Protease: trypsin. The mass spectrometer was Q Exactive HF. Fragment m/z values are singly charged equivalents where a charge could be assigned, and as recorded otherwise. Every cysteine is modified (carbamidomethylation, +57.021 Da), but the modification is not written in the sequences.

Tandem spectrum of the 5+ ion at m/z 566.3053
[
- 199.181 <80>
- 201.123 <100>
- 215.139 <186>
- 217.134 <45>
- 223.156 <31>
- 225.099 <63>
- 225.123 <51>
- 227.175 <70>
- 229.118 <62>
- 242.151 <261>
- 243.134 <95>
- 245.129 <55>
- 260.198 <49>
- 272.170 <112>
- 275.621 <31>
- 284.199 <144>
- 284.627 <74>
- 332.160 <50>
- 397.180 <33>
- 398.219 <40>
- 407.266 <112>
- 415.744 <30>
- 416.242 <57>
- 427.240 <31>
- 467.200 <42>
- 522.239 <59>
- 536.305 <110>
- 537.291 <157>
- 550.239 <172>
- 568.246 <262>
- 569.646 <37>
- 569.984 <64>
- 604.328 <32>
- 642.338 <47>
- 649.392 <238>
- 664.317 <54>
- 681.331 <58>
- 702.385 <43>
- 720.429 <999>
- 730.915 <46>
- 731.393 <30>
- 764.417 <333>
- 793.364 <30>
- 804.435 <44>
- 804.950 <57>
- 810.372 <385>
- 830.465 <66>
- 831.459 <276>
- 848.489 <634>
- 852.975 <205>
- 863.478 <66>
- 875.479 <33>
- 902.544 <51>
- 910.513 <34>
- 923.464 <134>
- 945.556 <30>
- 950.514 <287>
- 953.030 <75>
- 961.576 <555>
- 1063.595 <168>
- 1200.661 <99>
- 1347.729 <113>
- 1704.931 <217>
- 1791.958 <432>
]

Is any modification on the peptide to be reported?
No modification to report.

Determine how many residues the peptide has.
Its length is 25 residues.

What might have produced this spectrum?
SHQNTIEILSPFLFHLSVGGIQHPR
Conf.: 0.99

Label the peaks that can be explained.
ion	m/z
internal-IL-CO	199.181
internal-LS	201.123
internal-TI	215.139
internal-PF-CO	217.134
b2	225.099
internal-IE-H2O	225.123
internal-IL	227.175
internal-IQ	242.151
internal-IE	243.134
internal-PF	245.129
y2	272.170
b5-H2O^2+	275.621
b5^2+	284.627
b6-H2O^2+	332.160
b7-NH3^2+	397.180
internal-LFH	398.219
b4	467.200
y4	537.291
b5-H2O	550.239
b5	568.246
internal-PFLFH	642.338
b6	681.331
y13^2+	730.915
y7	764.417
y14^2+	804.435
b7	810.372
y15^2+	852.975
y8	863.478
b8	923.464
y9	950.514
y17^2+	953.030
y10	1063.595
y11	1200.661
y12	1347.729
y15	1704.931
y16	1791.958